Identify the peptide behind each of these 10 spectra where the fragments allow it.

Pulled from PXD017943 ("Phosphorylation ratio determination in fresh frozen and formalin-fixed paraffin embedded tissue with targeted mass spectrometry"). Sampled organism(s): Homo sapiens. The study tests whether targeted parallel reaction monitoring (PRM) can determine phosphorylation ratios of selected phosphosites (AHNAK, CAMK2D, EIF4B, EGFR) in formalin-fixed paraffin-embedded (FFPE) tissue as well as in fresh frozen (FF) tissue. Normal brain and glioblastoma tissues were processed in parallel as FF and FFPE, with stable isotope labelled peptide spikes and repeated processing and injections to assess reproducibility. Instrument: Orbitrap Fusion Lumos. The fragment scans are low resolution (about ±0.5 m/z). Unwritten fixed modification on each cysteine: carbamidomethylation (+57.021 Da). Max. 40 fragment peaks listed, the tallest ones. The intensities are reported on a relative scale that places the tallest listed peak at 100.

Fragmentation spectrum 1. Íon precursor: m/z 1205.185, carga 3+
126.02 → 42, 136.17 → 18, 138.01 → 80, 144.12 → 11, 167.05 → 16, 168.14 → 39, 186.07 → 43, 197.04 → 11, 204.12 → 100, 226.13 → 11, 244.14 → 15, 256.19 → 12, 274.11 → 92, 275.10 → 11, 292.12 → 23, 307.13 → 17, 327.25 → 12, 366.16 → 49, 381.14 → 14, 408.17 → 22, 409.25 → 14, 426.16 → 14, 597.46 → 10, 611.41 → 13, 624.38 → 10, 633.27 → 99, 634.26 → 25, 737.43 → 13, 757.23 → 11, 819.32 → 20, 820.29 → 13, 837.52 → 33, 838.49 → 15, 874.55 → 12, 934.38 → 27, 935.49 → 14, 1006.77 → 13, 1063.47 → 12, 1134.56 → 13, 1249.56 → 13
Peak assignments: no assignments
What it could be: no peptide assigned

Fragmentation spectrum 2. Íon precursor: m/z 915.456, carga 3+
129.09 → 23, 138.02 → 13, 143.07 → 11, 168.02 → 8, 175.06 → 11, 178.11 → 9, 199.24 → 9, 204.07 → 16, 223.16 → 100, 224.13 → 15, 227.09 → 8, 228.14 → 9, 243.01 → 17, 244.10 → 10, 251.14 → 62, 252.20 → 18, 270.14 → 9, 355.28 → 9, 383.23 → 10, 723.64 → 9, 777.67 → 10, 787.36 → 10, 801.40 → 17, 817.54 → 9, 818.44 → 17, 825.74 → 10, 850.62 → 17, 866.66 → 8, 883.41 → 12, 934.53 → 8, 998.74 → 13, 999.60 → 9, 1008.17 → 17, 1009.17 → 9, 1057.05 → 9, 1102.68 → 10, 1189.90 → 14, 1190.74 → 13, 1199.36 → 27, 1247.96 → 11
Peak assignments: no assignments
What it could be: unidentified

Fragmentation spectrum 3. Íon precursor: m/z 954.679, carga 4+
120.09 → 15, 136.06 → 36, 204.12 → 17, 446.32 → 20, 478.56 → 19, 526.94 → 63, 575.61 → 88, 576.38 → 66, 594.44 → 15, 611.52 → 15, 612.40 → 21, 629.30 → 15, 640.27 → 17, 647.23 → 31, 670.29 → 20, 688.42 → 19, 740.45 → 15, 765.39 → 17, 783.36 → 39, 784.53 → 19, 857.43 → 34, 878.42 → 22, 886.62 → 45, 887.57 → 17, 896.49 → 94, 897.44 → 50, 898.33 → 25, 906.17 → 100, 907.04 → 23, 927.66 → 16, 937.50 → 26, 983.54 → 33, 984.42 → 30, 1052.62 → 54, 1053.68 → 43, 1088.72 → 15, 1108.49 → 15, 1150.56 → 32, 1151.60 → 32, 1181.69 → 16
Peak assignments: no assignments
What it could be: unknown

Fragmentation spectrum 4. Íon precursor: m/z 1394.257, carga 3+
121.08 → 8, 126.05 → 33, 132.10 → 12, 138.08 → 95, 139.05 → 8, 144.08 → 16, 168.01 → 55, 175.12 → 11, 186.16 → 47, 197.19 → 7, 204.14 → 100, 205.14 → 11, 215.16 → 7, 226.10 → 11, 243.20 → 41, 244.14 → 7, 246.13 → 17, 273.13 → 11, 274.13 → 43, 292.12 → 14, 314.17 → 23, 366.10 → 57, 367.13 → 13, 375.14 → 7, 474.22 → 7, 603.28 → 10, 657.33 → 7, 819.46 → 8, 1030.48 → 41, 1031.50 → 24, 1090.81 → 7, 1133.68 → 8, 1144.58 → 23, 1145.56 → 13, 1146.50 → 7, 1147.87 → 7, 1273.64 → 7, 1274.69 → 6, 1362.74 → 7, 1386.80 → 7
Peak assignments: no assignments
What it could be: no peptide assigned

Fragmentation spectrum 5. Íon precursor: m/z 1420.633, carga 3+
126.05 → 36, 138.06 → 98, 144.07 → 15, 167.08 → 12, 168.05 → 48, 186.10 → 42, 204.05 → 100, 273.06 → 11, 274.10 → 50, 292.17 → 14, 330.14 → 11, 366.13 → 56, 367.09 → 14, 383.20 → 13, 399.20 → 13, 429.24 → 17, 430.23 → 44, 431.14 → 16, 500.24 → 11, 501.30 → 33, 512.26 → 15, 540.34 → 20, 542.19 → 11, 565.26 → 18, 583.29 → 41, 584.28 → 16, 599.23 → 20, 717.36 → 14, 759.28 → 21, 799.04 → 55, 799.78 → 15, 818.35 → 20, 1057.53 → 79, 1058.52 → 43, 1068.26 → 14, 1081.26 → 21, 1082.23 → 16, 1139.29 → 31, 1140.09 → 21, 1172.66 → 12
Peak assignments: no assignments
What it could be: no reliable match

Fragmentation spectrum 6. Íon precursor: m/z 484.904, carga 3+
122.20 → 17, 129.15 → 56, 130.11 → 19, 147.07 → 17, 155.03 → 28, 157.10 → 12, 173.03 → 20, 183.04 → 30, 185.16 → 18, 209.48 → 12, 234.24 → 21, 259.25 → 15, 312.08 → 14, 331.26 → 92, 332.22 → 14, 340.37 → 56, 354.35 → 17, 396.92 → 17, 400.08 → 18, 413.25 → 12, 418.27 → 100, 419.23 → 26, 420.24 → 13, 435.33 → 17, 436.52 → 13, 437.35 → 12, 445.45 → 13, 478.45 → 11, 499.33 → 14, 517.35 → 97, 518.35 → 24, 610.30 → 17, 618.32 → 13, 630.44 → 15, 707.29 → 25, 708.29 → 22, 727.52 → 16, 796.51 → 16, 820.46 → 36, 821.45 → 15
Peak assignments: no assignments
What it could be: none found

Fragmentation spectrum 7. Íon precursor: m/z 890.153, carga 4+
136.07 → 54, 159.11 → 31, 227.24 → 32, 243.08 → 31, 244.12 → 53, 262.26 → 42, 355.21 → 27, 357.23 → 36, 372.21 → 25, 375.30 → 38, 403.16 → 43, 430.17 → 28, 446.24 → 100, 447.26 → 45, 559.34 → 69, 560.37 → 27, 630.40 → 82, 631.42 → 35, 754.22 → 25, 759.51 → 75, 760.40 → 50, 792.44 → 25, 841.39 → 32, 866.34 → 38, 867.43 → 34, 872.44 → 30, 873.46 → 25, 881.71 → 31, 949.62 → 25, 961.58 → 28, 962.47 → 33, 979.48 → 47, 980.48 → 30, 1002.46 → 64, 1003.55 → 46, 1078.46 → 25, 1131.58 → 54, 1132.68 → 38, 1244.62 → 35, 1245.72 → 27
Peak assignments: no assignments
What it could be: no confident match

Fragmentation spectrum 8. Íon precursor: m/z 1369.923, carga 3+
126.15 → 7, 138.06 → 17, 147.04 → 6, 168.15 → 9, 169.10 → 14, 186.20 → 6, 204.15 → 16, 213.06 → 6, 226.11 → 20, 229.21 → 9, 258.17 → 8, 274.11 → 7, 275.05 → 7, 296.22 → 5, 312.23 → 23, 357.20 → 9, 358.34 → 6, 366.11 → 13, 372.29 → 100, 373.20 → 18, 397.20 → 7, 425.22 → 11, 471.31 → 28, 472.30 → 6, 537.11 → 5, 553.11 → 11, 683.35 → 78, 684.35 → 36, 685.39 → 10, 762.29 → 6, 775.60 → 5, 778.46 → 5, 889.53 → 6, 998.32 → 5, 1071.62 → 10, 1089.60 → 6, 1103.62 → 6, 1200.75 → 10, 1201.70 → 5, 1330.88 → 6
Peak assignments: no assignments
What it could be: not identified

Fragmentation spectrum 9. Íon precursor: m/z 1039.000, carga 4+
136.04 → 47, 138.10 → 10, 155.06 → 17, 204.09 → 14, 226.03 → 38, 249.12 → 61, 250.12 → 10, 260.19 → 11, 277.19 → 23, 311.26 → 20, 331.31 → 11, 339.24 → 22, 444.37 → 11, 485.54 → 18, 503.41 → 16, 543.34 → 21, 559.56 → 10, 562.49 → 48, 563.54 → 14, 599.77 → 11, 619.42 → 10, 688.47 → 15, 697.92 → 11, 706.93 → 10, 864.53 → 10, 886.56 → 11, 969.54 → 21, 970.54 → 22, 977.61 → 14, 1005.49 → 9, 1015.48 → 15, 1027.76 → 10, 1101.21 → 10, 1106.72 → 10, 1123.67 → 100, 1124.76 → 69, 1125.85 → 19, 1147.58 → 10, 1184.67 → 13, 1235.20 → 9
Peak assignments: no assignments
What it could be: no peptide assigned

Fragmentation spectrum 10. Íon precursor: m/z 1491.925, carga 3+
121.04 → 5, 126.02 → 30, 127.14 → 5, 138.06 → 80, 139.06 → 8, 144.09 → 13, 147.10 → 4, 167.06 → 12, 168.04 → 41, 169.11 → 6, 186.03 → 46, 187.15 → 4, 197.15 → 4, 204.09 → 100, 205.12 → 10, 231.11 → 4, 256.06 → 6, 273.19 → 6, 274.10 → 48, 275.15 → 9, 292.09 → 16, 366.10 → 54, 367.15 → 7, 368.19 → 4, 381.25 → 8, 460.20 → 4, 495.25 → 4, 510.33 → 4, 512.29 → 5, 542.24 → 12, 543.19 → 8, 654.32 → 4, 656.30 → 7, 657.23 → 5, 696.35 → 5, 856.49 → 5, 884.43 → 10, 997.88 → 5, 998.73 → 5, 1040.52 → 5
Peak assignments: no assignments
What it could be: unassigned